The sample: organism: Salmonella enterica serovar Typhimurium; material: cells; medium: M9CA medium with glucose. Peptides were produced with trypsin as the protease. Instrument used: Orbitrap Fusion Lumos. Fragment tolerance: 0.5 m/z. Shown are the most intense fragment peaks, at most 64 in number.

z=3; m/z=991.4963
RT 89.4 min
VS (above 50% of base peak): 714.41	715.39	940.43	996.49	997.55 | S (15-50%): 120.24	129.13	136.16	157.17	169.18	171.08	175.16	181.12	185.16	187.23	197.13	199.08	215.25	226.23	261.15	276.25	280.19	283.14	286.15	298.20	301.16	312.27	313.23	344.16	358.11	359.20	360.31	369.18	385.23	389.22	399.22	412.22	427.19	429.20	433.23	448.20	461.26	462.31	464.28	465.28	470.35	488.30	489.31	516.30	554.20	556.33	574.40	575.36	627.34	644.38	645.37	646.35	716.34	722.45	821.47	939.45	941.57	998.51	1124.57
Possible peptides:
1) AIPTVYLFQNGQPVDGFEGPQPEEAIR	0.90
Mods: none
Chemical formula: C135H202N34O42
Matched intensity: 30%
Bond coverage: 8 of 26
Precursor neutral mass: 2971.467 Da
Stretches of unproven order: A1-I2, P3-Y6, L7-E18, P20-Q21, P22-E23, A25-I26
Annotation: 714.41 y6, 996.49 y9, 120.24 immonium F, 175.16 y1, 488.30 y4, 157.17 a2, 939.45 y8, 645.37 b6, 185.16 b2, 359.20 y3, 470.35 y8^2 or y4-H2O, 136.16 immonium Y, 627.34 b6-H2O, 464.28 b5-H2O